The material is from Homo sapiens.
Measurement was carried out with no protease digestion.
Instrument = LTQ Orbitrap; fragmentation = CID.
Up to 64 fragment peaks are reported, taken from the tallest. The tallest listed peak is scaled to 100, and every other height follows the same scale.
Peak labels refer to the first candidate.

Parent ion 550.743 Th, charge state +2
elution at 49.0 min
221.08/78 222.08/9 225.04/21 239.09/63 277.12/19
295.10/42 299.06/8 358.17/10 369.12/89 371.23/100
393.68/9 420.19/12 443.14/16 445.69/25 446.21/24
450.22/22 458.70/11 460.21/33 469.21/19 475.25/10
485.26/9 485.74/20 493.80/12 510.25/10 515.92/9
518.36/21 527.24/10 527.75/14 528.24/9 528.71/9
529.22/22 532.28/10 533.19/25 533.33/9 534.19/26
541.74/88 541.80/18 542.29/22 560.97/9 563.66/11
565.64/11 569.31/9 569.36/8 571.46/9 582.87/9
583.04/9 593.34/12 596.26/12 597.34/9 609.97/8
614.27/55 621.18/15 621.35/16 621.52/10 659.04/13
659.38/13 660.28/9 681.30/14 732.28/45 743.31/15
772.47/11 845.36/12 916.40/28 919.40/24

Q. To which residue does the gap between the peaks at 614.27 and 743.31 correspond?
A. Gap 129.04: glutamate (E), residue mass 129.04.

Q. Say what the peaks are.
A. 358.17 = b3, 420.19 = y3, 445.69 = y7++, 460.21 = b8++, 469.21 = b4-H2O, 541.74 = precursor-H2O++, 596.26 = y5-H2O, 614.27 = y5, 681.30 = b6, 743.31 = y6, 919.40 = b8

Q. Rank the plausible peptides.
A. (pyro)-QVFEGHTHY (0.99)